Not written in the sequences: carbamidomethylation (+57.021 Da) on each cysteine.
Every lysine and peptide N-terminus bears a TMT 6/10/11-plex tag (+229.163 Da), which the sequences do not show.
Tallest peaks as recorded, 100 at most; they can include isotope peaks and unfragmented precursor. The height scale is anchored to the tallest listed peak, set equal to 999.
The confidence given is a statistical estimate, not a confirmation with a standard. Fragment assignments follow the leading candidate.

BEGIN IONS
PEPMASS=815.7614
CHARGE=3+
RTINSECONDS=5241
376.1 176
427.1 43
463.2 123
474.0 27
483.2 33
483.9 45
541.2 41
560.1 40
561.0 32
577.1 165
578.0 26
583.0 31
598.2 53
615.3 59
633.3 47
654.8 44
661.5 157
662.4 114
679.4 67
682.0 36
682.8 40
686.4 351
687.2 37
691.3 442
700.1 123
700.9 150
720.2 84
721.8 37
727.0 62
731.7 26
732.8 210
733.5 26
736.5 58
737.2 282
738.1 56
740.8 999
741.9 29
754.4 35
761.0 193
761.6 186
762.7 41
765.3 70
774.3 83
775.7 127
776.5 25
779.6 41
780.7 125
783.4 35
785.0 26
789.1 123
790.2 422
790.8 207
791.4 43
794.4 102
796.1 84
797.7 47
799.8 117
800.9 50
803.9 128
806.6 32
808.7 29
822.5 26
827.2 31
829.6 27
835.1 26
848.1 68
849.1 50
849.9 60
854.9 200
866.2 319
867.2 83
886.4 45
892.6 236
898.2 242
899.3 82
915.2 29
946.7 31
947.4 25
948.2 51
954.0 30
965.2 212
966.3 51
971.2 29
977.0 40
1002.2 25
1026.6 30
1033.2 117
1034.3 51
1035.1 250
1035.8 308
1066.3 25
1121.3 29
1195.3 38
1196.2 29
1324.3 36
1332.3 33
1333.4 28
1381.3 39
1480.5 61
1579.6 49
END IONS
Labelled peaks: y1 (376.1); y2 (463.2); b3 (541.2); y3-17 (560.1); y3 (577.1); y3 M+1 (578.0); b12^2 (691.3); y4-17 (720.2); y4 (737.2); y4 M+1 (738.1); b13^2 (740.8); y12^2 (774.3); b14^2 (790.2); b6 (827.2); b15^2 (854.9); y5 (866.2); y5 M+1 (867.2); b7 (898.2); b7 M+1 (899.3); y6 (965.2); y6 M+1 (966.3); b18^2 (1035.8); b9 (1066.3); y8 (1121.3); b13 (1480.5); b14 (1579.6)
Candidate sequences:
  LVVGDNAPAEEGVVECNSK [99%]
Chemical formula: C98[13C]8H175N25[15N]2O36S; Precursor error: +0.0 ppm; Bond coverage: 12 of 18; Source protein: Protein NDRG4 (Ndrg4, Q8BTG7); Species: Mus musculus; Precursor neutral mass: 2444.262 Da; Specificity: one end was not made by the enzyme; Stretches of unproven order: L1-V3, G4-N6, P8-A9

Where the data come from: The sample was prepared from Mus musculus. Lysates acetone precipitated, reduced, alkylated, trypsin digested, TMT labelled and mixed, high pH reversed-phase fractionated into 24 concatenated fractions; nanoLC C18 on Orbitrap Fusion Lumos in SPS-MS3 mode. Enzyme: trypsin. Fragmentation method: CID. Fragments were measured at unit resolution, so match them within 0.5 m/z.